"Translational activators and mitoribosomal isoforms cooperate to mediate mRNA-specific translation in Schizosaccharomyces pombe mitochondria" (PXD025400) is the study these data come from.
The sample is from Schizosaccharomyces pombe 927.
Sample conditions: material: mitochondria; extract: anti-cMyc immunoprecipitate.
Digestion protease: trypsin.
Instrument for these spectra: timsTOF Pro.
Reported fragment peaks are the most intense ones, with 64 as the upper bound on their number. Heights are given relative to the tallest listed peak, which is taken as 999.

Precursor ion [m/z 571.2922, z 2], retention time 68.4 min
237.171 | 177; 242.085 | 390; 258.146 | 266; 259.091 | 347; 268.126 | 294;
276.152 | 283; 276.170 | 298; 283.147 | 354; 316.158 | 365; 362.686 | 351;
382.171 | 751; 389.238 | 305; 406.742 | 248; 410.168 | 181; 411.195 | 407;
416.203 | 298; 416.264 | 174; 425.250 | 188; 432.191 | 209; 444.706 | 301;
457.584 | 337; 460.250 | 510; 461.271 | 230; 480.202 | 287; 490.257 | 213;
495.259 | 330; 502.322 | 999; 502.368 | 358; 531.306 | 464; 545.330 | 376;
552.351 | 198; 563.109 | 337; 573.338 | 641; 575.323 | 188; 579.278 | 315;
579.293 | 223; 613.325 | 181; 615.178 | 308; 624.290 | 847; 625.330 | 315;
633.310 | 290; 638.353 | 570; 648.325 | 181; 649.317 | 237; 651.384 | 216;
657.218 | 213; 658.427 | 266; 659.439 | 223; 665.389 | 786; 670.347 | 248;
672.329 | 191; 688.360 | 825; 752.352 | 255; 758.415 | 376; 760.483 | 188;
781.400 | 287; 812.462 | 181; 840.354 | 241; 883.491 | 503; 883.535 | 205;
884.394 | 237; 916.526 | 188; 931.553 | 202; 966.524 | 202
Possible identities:
* EEAFYLIEK, probability 99%
Modifications: none | Calculated mass: 1140.5703 Da | Precursor mass error: -0.4 ppm | Matched intensity: 17% | From protein: Probable tRNA-splicing endonuclease subunit sen34 (sen34, O60156) | Position in protein: 59-67 | Protein's organism: Schizosaccharomyces pombe | Measured neutral mass: 1140.570 Da
Peak labels: y4 at 502.322, y5 at 665.389, y7 at 883.491, b2 at 259.091, y3 at 389.238, y2 at 276.152, y2-18 at 258.146, y6 at 812.462